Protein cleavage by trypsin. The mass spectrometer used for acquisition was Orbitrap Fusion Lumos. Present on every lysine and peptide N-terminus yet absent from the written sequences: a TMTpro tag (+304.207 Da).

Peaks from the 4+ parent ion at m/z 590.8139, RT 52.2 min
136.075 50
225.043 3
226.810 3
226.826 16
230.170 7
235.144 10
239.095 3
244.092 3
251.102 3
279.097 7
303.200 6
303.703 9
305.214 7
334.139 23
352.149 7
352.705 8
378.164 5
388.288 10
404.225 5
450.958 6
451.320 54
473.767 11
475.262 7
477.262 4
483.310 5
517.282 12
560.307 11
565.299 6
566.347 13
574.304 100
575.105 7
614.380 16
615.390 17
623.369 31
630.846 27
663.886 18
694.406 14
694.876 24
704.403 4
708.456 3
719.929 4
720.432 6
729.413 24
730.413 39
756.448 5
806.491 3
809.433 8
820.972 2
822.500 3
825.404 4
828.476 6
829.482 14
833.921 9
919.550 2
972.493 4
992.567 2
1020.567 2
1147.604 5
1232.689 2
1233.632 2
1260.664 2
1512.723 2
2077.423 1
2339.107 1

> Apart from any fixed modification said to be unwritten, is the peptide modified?
No modifications to list.

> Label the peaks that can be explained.
136.075,Imm-Y
244.092,internal-QD
251.102,internal-YD-28
279.097,internal-YD
305.214,whole tag
352.705,b(3)^2+
451.320,y(1)
473.767,b(5)^2+
517.282,b(6)^2+
565.299,b(7)-18^2+
566.347,y(2)
574.304,b(7)^2+
623.369,y(3)
630.846,b(8)^2+
694.406,y(4)
694.876,b(9)^2+
704.403,b(3)
809.433,y(5)
825.404,b(11)-17^2+
833.921,b(11)^2+
972.493,y(6)
1147.604,b(7)

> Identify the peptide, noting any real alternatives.
RQDIESNLQYDAGDK [almost certain]

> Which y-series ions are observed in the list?
y1, y2, y3, y4, y5 and y6.

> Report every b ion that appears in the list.
b3, b5, b6, b7, b8, b9 and b11.